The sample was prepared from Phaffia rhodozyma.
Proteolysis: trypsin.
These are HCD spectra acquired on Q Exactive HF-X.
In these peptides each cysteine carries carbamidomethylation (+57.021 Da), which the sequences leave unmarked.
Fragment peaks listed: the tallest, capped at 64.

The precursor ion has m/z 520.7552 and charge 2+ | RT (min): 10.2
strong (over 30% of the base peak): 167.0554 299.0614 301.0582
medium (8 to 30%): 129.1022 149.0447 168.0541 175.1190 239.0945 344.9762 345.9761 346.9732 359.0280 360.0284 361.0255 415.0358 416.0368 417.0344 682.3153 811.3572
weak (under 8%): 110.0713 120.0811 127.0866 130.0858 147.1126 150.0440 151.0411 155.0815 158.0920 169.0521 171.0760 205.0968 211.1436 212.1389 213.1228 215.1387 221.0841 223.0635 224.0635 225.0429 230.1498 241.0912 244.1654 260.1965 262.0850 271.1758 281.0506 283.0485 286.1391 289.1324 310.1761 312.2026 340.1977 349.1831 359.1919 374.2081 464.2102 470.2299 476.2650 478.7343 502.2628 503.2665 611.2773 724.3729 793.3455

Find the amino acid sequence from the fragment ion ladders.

The precursor's neutral mass is 1039.496 Da, given m/z 520.7552 and charge 2+.

The y series goes from the C-terminus, and its starting value is water plus a proton (19.018):
y1 175.1190: +156.1012 = R
y3 349.1831: +174.0641 = possibly S + S
y4 464.2102: +115.0271 = D
y5 611.2773: +147.0671 = F
y6 682.3153: +71.0380 = A
y7 811.3572: +129.0419 = E
Delta (MH+ - last y): 229.15 = a mass that would fit K + T

b ions: N-terminus first, starting mass one proton (1.007):
b2 230.1498: +229.1425 = a mass that would fit K + T
b3 359.1919: +129.0421 = E

Result: <gap 229.1425>EAFD<gap 174.0641>R, incomplete where a mass is shown.

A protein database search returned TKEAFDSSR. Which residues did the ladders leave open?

229.1425 = TK (calculated 229.143)
174.0641 = SS (calculated 174.064)
Calculated mass 1039.493 Da; observed 1039.496 Da.

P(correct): 99%
Fragment matches: y_1 = 175.1190 | y_3 = 349.1831 | y_4 = 464.2102 | y_5 = 611.2773 | y_6 = 682.3153 | y_7 = 811.3572 | y_8(2+) = 470.2299 | b_2 = 230.1498 | b_3 = 359.1919 | y_1-NH3 = 158.0920 | y_7-H2O = 793.3455 | b_2-H2O = 212.1389 | b_2-NH3 = 213.1228 | immonium F = 120.0811